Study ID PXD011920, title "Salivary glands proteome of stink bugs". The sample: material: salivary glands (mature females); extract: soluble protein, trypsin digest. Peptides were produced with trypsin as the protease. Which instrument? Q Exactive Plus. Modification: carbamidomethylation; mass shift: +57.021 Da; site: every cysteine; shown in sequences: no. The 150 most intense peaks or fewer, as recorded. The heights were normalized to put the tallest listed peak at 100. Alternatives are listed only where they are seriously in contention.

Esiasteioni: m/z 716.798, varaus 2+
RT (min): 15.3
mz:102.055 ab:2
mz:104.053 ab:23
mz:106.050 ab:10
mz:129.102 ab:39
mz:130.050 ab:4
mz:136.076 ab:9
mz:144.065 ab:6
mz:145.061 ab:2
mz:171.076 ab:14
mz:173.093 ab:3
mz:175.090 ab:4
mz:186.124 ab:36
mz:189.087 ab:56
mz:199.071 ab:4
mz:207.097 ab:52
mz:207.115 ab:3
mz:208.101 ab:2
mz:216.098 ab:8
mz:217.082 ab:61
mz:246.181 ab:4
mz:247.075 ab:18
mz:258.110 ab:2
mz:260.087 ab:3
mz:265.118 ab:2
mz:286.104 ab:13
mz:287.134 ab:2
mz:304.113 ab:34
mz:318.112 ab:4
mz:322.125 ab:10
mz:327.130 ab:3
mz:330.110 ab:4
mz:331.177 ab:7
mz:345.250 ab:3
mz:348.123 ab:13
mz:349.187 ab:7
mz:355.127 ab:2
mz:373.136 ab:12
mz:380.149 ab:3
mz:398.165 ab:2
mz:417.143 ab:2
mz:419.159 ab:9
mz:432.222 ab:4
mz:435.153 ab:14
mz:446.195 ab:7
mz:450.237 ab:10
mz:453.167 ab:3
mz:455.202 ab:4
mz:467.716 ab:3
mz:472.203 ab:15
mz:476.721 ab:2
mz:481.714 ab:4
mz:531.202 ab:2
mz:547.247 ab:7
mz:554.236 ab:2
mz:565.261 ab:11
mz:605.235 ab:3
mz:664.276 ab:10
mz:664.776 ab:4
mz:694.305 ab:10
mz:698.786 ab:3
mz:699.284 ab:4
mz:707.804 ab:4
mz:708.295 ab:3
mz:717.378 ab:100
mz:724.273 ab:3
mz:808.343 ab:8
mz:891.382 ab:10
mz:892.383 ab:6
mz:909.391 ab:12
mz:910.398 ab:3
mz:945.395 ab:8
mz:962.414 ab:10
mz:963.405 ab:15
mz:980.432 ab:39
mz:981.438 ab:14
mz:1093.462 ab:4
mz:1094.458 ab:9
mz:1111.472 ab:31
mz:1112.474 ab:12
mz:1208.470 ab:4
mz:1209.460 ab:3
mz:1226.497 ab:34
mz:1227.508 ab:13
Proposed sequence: GKYTDENTAMDTS (prob. 99%)
Modifications: none
Monoisotopic mass: 1431.5824 Da
Matched intensity: 71%
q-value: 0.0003
Precursor neutral mass: 1431.581 Da
Interpreted peaks:
102.06: Imm-E
104.05: Imm-M
106.05: y1
136.08: Imm-Y
173.09: TA internal
186.12: b2
189.09: y2-H2O
199.07: TD-H2O internal
207.10: y2
208.10: y2 isotope
216.10: NT internal
217.08: TD internal
247.08: MD internal
265.12: YT internal
287.13: NTA internal
304.11: y3-H2O
318.11: AMD internal
322.13: y3
330.11: MDT-H2O internal
331.18: b3-H2O
348.12: MDT internal
349.19: b3
419.16: TAMD internal
432.22: b4-H2O
435.15: y4-H2O
446.20: b8-H2O 2+
450.24: b4
453.17: y4
455.20: b8 2+
481.71: b9-H2O 2+
547.25: b5-H2O
565.26: b5
605.24: b11-NH3 2+
664.28: b12 2+
664.78: b12 2+ isotope
694.31: b6
808.34: b7
891.38: b8-H2O
892.38: b8-H2O isotope
909.39: b8
910.40: b8 isotope
962.41: b9-H2O
963.41: b9-NH3
980.43: b9
981.44: b9 isotope
1093.46: b10-H2O
1094.46: b10-NH3
1111.47: b10
1112.47: b10 isotope
1226.50: b11
1227.51: b11 isotope